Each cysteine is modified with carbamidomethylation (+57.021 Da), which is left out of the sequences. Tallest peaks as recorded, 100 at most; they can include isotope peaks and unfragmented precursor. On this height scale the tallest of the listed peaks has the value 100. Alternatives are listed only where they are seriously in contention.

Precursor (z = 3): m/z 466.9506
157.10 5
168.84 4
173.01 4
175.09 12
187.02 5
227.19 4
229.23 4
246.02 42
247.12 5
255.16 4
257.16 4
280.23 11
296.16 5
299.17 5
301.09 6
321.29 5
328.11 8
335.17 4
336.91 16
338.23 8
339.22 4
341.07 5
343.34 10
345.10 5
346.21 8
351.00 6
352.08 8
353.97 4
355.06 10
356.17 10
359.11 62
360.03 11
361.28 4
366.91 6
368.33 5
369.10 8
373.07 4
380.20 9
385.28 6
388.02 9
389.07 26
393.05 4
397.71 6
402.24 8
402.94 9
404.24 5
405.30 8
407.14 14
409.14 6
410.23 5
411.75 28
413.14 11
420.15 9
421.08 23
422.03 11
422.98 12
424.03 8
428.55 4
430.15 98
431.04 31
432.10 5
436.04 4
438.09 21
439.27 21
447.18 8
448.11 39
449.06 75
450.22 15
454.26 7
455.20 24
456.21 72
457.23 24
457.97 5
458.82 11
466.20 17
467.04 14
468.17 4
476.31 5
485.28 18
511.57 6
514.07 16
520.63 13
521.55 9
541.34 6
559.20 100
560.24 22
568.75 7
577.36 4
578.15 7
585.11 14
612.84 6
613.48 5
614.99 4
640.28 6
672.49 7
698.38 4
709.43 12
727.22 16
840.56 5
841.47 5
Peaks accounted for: 175.09: y1; 246.02: y2; 359.11: y3; 430.15: y4; 559.20: y5; 280.23: y5^2; 336.91: y6^2; 380.20: y7^2; 456.21: b4; 640.28: b6; 485.28: b9^2; 413.14: y4-17; 355.06: b7-18^2; 411.75: b8-18^2; 360.03: y3 iso1; 431.04: y4 iso1; 457.23: b4 iso1; 560.24: y5 iso1
Putative peptide: KTLLPSSIEALAR
Probability: 99%
Modifications: none
Matched intensity: 43%
Bonds covered: 8 of 12
Protein match: Pyridoxal phosphate phosphatase YbhA (ybhA, P21829)
Neutral mass: 1397.830 Da
Order not shown by the fragments: K1-L4, P5-S6

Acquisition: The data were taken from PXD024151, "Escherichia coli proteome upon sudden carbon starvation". Sampled organism(s): Escherichia coli. The sample: material: cells. Digestion: trypsin. Acquired on LTQ Orbitrap Elite with CID. Expect fragment mass errors of up to 0.5 m/z.